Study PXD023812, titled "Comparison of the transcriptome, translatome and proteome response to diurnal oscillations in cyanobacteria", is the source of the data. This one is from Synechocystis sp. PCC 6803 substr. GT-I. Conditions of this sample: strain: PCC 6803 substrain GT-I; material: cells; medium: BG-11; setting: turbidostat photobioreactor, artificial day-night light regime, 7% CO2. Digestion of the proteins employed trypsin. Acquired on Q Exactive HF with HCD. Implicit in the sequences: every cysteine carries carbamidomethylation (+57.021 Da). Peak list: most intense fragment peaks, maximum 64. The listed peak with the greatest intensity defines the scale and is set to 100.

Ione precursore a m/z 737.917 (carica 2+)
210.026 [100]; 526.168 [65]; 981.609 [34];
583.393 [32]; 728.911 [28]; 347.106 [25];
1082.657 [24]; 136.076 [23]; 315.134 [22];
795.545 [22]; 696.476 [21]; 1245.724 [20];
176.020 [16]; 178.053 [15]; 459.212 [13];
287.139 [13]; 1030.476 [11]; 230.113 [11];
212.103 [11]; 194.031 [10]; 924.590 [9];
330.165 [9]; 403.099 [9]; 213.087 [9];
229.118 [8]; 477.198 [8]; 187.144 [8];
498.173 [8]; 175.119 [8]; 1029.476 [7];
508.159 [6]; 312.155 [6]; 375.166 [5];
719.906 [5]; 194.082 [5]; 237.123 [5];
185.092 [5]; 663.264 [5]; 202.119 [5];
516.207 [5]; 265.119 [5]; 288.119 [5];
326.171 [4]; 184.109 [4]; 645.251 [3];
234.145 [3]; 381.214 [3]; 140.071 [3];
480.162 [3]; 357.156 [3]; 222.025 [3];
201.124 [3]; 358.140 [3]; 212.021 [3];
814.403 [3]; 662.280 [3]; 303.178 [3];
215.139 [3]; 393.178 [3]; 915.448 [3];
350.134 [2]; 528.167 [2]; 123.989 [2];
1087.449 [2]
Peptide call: QTYTGEVLPVVIR, 99%
Modifications: none
Chemical formula: C67H111N17O20
Explained intensity: 39%
Bond coverage: 8 of 12
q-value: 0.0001
Protein match: Succinate--CoA ligase (sucC, P72927)
Residues: 345-357
Taxon: Synechocystis sp.
Precursor neutral mass: 1473.819 Da
Order taken from the database: Q1-T2, P9-I12
What each peak is: imm(Y) (136.08), y1 (175.12), a2 (202.12), b2-H2O (212.10), b2-NH3 (213.09), b2 (230.11), int TGE (288.12), b3-H2O (375.17), b3 (393.18), b4-NH3 (477.20), y5 (583.39), b6-H2O (662.28), b6-NH3 (663.26), y6 (696.48), precursor-H2O++ (728.91), y7 (795.55), y8 (924.59), y9 (981.61), y10 (1082.66), y11 (1245.72)